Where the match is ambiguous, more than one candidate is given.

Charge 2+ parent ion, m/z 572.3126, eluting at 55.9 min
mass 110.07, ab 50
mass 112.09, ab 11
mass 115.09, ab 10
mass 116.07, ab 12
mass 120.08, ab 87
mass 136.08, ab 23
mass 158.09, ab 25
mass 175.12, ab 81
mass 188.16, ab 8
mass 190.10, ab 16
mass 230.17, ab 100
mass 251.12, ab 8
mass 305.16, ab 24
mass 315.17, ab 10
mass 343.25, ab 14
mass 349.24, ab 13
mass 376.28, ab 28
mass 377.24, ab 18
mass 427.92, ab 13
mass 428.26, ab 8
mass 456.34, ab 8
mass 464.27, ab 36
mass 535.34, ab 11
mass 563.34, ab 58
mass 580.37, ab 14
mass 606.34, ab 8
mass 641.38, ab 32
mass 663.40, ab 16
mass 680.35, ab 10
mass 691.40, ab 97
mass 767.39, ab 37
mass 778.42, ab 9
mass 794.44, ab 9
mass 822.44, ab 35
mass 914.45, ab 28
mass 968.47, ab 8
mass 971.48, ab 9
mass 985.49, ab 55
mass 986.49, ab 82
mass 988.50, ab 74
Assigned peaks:
  175.12 y1
  680.35 y5
  767.39 y6
  377.24 b1
  464.27 b2
  563.34 b3
  691.40 b4
  822.44 b5
  158.09 y1-NH3
  305.16 y2-NH3
  349.24 a1
  535.34 a3
  663.40 a4
  794.44 a5
  315.17 int(SVQ)
  112.09 imm R-NH3
  120.08 imm F
  230.17 cleaved tag
Candidate peptides:
  (tmt)-FSVQMFR [very strong, 99%]
Molecular formula: C50[13C]4H83N12[15N]O12S
Calculated mass: 1142.6109 Da
Mass error: -0.3 ppm
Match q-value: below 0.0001
Protein's organism: Mus musculus
Precursor neutral mass: 1142.611 Da
Stretches of unproven order: none

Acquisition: Origin (species): Mus musculus. Experimental condition: strain: C57BL/6N; sex: male and female mixed in TMT set. Peptides were generated by digestion with trypsin. Data were collected with HCD fragmentation on Orbitrap Exploris 240.